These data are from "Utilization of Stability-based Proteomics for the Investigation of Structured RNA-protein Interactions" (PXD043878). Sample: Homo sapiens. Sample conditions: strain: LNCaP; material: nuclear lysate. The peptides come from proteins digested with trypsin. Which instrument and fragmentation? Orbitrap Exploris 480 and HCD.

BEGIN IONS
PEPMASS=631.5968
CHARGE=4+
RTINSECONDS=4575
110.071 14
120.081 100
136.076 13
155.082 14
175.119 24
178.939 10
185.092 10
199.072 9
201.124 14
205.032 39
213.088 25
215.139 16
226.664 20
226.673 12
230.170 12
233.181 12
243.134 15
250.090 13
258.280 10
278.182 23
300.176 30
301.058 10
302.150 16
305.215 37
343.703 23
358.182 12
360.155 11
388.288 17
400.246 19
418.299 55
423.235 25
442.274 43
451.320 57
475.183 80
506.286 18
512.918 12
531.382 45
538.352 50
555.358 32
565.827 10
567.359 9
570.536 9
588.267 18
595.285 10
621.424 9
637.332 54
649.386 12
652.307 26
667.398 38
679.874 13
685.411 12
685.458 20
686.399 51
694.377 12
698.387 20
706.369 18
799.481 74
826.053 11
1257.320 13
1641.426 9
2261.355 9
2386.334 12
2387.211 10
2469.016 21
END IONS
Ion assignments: 110.071 -> H immonium; 120.081 -> F immonium; 185.092 -> internal-PD-CO; 213.088 -> internal-PD; 215.139 -> internal-LE-CO; 243.134 -> internal-LE; 278.182 -> b2^2+; 305.215 -> intact tag; 343.703 -> b3^2+; 360.155 -> internal-PDF; 400.246 -> b4^2+; 442.274 -> b1; 451.320 -> y1; 475.183 -> internal-PDFD; 506.286 -> b6^2+; 538.352 -> y2; 555.358 -> b2; 588.267 -> internal-PDFDL; 637.332 -> b8^2+; 649.386 -> y3-H2O; 667.398 -> y3; 686.399 -> b3; 799.481 -> b4
Leading candidate: [+304.2071]-HLMLPDFDLLEDIESK[+304.2071] - secure, 99%
Modifications: a TMTpro tag on the N-terminus and a TMTpro tag on K16
Formula: C102[13C]14H185N21[15N]4O34S
Theoretical neutral mass: 2522.3588 Da
Mass error: -0.3 ppm
Bonds covered: 9 of 15
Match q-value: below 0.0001
Neutral mass: 2522.358 Da
Order taken from the database: P5-D6, F7-D8, L9-I13